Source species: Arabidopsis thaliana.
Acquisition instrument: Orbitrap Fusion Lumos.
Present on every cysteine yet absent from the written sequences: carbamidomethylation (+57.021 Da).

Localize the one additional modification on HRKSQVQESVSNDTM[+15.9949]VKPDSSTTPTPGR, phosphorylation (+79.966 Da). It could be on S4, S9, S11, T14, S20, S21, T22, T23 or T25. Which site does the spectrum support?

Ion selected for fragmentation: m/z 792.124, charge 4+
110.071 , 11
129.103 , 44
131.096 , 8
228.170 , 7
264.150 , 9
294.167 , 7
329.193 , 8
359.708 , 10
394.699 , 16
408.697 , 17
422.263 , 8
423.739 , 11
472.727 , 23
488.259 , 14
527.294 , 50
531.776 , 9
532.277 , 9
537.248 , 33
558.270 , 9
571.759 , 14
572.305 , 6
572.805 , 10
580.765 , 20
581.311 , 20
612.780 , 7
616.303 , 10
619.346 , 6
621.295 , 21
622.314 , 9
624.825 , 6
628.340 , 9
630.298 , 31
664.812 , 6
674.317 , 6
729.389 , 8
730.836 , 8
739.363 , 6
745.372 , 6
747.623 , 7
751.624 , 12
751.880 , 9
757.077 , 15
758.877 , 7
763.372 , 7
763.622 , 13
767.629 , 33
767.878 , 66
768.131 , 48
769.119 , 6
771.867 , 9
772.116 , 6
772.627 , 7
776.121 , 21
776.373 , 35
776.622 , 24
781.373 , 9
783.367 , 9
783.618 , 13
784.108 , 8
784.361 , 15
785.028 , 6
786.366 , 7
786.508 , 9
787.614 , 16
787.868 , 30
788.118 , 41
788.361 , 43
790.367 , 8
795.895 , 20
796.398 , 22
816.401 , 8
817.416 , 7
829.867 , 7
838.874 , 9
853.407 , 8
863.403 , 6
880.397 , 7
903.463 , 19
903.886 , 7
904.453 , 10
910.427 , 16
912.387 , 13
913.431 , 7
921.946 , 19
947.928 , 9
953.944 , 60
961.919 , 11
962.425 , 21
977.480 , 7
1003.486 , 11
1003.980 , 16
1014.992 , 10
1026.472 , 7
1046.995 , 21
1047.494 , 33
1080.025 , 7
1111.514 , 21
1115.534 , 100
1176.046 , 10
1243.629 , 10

The site is S4, that is, HRKS[+79.9663]QVQESVSNDTM[+15.9949]VKPDSSTTPTPGR. The assignment to S4 agrees with b7^2+ at 472.727, b8^2+ at 537.248 and y21^2+ at 1111.514, while the assignment to S9 does not. Localization to S4 is in line with b8^2+ at 537.248, b10^2+ at 630.298 and y18^2+ at 953.944; localization to S11 is not. Agreement with b8^2+ at 537.248, b10^2+ at 630.298 and y18^2+ at 953.944 is found for S4 but not for T14.

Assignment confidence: high, 99%
Fragment matches: 110.071: immonium H | 228.170: int. VK | 264.150: y5^2+ | 294.167: b2 | 329.193: y3 | 359.708: b6-H3PO4^2+ | 408.697: b6^2+ | 422.263: b3 | 423.739: b7-H3PO4^2+ | 472.727: b7^2+ | 488.259: b8-H3PO4^2+ | 527.294: y5 | 531.776: b9-H3PO4^2+ | 532.277: b9-H3PO4^2+ isotope | 537.248: b8^2+ | 558.270: y11^2+ | 571.759: b9-H2O^2+ | 580.765: b9^2+ | 581.311: b10-H3PO4^2+ | 619.346: b5-H3PO4 | 621.295: b10-H2O^2+ | 622.314: y12^2+ | 624.825: b11-H3PO4^2+ | 628.340: y6 | 630.298: b10^2+ | 664.812: b11-H2O^2+ | 729.389: y7 | 730.836: b12^2+ | 739.363: b13-H3PO4^2+ | 745.372: y14^2+ | 767.629: precursor-H3PO4^4+ | 767.878: precursor-H3PO4^4+ isotope | 768.131: precursor-H3PO4^4+ 2nd isotope | 776.121: precursor-CH4SO^4+ | 776.373: precursor-CH4SO^4+ isotope | 776.622: precursor-CH4SO^4+ 2nd isotope | 787.614: precursor-H2O^4+ | 787.868: precursor-NH3^4+ | 788.118: precursor-NH3^4+ isotope | 788.361: precursor-NH3^4+ 2nd isotope | 795.895: y15^2+ | 796.398: y15^2+ isotope | 829.867: b14-H2O^2+ | 838.874: b14^2+ | 853.407: y16^2+ | 863.403: b15-H3PO4^2+ | 880.397: b23^3+ | 903.886: b15-NH3^2+ | 910.427: y17^2+ | 912.387: b15^2+ | 921.946: y18-CH4SO^2+ | 953.944: y18^2+ | 961.919: b16^2+ | 962.425: b16^2+ isotope | 1003.486: y19^2+ | 1003.980: y19^2+ isotope | 1014.992: y20-CH4SO^2+ | 1046.995: y20^2+ | 1047.494: y20^2+ isotope | 1111.514: y21^2+ | 1115.534: y11 | 1243.629: y12